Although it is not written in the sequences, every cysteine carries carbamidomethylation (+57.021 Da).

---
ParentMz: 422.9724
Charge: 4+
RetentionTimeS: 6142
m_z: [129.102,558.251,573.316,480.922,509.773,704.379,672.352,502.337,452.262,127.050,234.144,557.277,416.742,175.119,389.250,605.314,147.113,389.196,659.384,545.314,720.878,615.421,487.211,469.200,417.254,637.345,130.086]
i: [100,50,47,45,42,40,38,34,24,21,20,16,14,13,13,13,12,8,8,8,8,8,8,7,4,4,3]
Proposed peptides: {"GDDKAAIDAKVEELSK": "high"}
Elemental formula: C71H121N19O28; Precursor mass error: -1.4 ppm; Intensity explained: 55%; Bond coverage: 10 of 15; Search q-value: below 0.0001; Protein match: Chaperone protein DnaK (dnaK, Q88DU2); Position in protein: 578-593; Protein's organism: Pseudomonas putida; Neutral mass: 1687.860 Da
Annotation: 129.102 is y1-H2O, 130.086 is y1-NH3, 147.113 is y1, 234.144 is y2, 416.742 is y7^2+, 452.262 is y8^2+, 469.200 is b5-H2O, 487.211 is b5, 509.773 is y9^2+, 558.251 is b6, 605.314 is y5, 637.345 is y12^2+, 704.379 is y6

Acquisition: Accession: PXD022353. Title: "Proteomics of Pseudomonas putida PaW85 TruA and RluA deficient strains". The biological material was derived from Pseudomonas putida KT2440. Experimental condition: strain: PaW85 (KT2440 isogenic); material: whole cells; genotype: rluA deletion; medium: M9 glucose + casamino acids; time: mid-log phase. Proteins were subjected to digestion with trypsin. Tandem mass spectra were obtained on LTQ Orbitrap XL.